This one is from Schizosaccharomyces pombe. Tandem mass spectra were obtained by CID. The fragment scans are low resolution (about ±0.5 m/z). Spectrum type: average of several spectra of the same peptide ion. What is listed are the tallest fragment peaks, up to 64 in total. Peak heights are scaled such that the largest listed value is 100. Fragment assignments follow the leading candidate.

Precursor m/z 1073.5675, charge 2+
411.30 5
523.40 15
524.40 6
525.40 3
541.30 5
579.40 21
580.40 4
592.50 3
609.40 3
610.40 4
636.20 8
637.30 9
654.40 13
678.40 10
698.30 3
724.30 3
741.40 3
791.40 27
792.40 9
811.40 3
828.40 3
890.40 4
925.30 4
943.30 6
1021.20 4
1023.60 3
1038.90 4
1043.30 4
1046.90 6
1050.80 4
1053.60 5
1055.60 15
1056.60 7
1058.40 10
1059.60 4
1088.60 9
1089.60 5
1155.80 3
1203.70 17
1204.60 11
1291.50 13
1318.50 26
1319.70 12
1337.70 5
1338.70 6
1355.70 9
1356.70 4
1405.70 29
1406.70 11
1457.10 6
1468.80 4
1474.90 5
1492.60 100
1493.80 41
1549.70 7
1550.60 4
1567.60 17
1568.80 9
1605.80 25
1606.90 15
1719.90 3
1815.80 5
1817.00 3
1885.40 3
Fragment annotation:
| m/z | ion |
|---|---|
| 579.40 | y(5) |
| 678.40 | y(6) |
| 791.40 | y(7) |
| 890.40 | y(8) |
| 1088.60 | y(10) |
| 1203.70 | y(11) |
| 1318.50 | y(12) |
| 1405.70 | y(13) |
| 1492.60 | y(14) |
| 1605.80 | y(15) |
| 541.30 | b(5) |
| 654.40 | b(6) |
| 741.40 | b(7) |
| 828.40 | b(8) |
| 943.30 | b(9) |
| 1058.40 | b(10) |
| 1355.70 | b(13) |
| 1468.80 | b(14) |
| 1567.60 | b(15) |
| 1474.90 | y(14)-H2O |
| 411.30 | b(4)-NH3 |
| 523.40 | b(5)-H2O |
| 636.20 | b(6)-H2O |
| 637.30 | b(6)-NH3 |
| 724.30 | b(7)-NH3 |
| 811.40 | b(8)-NH3 |
| 925.30 | b(9)-H2O |
| 1337.70 | b(13)-H2O |
| 1338.70 | b(13)-NH3 |
| 1549.70 | b(15)-H2O |
| 580.40 | y(5) isotope |
| 792.40 | y(7) isotope |
| 1059.60 | b(10) isotope |
| 1089.60 | y(10) isotope |
| 1204.60 | y(11) isotope |
| 1319.70 | y(12) isotope |
| 1356.70 | b(13) isotope |
| 1406.70 | y(13) isotope |
| 1550.60 | b(15)-H2O isotope |
| 1606.90 | y(15) isotope |
Possible peptides:
1. EALNLISSDDPTVLVFTSPK, very strong, 99%
PTMs: none
Formula: C96H156N22O33
Share of listed intensity explained: 75%